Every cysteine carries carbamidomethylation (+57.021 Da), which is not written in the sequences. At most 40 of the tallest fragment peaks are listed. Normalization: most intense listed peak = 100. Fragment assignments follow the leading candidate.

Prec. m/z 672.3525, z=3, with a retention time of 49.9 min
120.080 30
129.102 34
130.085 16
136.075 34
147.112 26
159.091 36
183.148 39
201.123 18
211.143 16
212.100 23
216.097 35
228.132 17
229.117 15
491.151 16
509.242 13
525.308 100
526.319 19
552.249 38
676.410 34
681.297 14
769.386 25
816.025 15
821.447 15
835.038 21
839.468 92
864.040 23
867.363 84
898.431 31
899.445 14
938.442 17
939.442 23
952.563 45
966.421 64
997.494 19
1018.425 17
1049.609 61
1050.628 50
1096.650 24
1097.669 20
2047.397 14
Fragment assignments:
| m/z | ion |
|---|---|
| 129.102 | y1-H2O |
| 130.085 | y1-NH3 |
| 136.075 | imm. Y |
| 147.112 | y1 |
| 159.091 | imm. W |
| 183.148 | internal PL-CO |
| 201.123 | a2 |
| 211.143 | internal PL |
| 229.117 | b2 |
| 525.308 | y8²⁺ |
| 552.249 | b4 |
| 676.410 | y5 |
| 681.297 | b5 |
| 839.468 | y6 |
| 867.363 | b7 |
| 952.563 | y7 |
| 966.421 | b8 |
| 1049.609 | y8 |
Peptide candidates:
1) DLWHEEGVPLYLRPYK (confidence 99%)
PTMs: none
Elemental formula: C96H139N23O25
Monoisotopic mass: 2014.0312 Da
Precursor mass error: +2.2 ppm
Share of listed intensity explained: 62%
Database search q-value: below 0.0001
Source protein: Phosphatidylinositol 4-kinase beta (pifk-1, Q20077)
Protein positions: 422-437
Organism: Caenorhabditis elegans
Neutral mass: 2014.036 Da
Residues the ladder does not order: D1-L2, W3-H4, E6-G7, L12-Y15

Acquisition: In terms of species, the sample is from Caenorhabditis elegans. Sample details: material: embryos; treatment: heat stress (26 °C); extract: GFP-Trap immunoprecipitation. The digesting enzyme was trypsin. The instrument in this experiment was Orbitrap Exploris 480; ions were fragmented by HCD.